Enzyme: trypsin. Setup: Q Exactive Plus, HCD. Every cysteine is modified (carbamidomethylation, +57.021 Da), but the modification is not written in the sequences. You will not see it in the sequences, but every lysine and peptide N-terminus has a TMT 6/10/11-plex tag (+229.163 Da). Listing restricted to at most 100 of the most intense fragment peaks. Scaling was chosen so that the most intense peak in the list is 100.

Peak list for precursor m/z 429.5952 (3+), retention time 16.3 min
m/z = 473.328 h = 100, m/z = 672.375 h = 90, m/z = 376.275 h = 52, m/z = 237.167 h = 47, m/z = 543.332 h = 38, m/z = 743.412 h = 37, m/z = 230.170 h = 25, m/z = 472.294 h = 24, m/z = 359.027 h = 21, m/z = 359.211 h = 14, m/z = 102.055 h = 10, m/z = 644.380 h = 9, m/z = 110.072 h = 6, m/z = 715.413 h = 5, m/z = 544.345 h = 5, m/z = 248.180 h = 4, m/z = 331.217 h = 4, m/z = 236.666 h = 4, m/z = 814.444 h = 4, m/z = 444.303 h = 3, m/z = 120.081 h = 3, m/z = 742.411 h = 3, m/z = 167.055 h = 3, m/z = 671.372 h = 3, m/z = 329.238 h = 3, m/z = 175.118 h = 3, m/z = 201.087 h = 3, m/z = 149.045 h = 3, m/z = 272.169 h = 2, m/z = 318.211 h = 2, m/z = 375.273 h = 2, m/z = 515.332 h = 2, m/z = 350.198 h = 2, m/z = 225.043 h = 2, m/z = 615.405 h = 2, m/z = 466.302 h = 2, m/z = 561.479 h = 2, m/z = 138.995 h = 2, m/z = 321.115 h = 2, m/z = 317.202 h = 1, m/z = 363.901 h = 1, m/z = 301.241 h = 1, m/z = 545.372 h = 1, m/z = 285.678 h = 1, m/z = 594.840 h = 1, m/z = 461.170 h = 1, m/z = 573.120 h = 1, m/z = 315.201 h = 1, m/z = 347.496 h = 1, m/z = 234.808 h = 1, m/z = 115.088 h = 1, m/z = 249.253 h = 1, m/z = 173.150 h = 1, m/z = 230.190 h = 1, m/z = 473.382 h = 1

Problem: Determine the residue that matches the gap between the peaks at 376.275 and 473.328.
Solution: The separation is 97.053, consistent with proline (P) at residue mass 97.053.

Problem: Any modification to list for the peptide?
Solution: None to report.

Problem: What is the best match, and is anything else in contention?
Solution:
1. ELAEAAPK | 99%

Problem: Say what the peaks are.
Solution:
immonium E	102.055
internal AE	201.087
whole tag	230.170
y(2)++	237.167
a(1)	331.217
b(1)	359.211
y(1)	376.275
a(2)	444.303
b(2)	472.294
y(2)	473.328
a(3)	515.332
b(3)	543.332
y(4)	615.405
a(4)	644.380
b(4)	672.375
a(5)	715.413
b(5)	743.412
b(6)	814.444

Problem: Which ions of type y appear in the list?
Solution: y1, y2 and y4.

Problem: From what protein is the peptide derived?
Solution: NADP-retinol dehydrogenase (RDH10, A0A1D5PLZ3), residues 86 to 93.